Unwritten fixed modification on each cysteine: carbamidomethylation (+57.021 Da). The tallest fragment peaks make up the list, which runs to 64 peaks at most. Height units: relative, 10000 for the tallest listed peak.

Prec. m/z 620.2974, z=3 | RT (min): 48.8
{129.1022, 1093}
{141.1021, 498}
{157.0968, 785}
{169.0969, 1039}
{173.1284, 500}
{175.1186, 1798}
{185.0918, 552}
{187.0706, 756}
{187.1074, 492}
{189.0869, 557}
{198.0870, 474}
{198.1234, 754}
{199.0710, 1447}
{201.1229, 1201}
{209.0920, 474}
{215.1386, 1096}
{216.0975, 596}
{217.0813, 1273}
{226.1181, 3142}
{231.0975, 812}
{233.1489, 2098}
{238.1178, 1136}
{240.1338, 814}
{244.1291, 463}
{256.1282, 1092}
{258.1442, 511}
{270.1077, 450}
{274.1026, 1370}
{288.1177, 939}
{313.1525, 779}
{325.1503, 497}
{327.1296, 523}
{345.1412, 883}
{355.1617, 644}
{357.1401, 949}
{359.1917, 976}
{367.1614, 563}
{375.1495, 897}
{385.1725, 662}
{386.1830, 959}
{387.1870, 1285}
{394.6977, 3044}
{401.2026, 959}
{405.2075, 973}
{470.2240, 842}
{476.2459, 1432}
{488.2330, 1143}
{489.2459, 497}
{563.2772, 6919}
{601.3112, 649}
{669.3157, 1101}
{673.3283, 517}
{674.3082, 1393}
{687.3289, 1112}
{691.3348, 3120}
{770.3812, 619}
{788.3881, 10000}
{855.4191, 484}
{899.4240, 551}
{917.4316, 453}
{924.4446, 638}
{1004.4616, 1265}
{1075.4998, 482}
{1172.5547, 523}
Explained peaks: 187.1074 = y3^2+ +PEK | 788.3881 = y7 | 394.6977 = y7^2+ | 601.3112 = y12^2+ | 129.1022 = y1-H2O | 258.1442 = y2-H2O | 770.3812 = y7-H2O | 386.1830 = y7-NH3^2+ | 899.4240 = y9-NH3 | 270.1077 = internal GET-H2O | 288.1177 = internal GET | 355.1617 = internal QPE
Top candidate: [+42.0106]-MENQLLTAGAGETQPEK
Reliability: very weak

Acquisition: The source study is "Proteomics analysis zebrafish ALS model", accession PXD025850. The sample material stems from Danio rerio. Sample details: material: whole larvae; time: 6 days post fertilization. Proteins were proteolysed with trypsin. The instrument used was Q Exactive.